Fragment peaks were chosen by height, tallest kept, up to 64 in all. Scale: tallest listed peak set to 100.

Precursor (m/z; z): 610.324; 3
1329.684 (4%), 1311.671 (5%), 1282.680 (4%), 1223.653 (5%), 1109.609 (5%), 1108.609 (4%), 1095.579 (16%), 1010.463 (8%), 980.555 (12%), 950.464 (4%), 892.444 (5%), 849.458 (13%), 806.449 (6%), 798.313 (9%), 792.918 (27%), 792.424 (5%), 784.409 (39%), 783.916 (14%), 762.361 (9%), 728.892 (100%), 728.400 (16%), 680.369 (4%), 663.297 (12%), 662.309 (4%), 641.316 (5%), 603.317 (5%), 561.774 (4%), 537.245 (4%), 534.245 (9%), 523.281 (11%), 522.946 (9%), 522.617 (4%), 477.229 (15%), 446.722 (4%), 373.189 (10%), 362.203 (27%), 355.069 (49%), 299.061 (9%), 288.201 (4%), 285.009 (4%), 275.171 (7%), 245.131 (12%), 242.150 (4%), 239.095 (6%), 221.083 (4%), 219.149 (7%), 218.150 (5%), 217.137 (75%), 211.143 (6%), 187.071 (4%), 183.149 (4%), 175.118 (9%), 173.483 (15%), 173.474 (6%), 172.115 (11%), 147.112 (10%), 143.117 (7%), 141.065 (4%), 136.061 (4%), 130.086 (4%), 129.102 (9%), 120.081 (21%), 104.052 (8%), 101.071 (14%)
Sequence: MIQPQTRLVVADN[Deamidated]SGAK (0.99)
PTMs: deamidation on N13
Formula: C77H133N23O26S
Theoretical neutral mass: 1827.9513 Da
Cleavages seen: 11 of 16
Protein match: Large ribosomal subunit protein uL14 (rplN, T0D825)
Protein's organism: Alicyclobacillus acidoterrestris
Order taken from the database: Q5-V9, A11-D12
Peak identities: y1 147.112 | y2 218.150 | y3 275.171 | y4 362.203 | y5 477.229 | y7 663.297 | y8 762.361 | y13++ 680.369 | y14++ 728.892 | y15++ 792.918 | y16++ 849.458 | b2 245.131 | b3 373.189 | y1-H2O 129.102 | y1-NH3 130.086 | y15-H2O++ 783.916 | y15-NH3++ 784.409 | a2 217.137 | int. AD 187.071 | int. IQ 242.150 | immonium Q 101.071 | immonium M 104.052

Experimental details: The sample comes from Alicyclobacillus acidoterrestris. Conditions of this sample: material: cells; medium: AAM medium. The enzyme used for digestion was trypsin. Spectra from Q Exactive HF, fragmentation method HCD.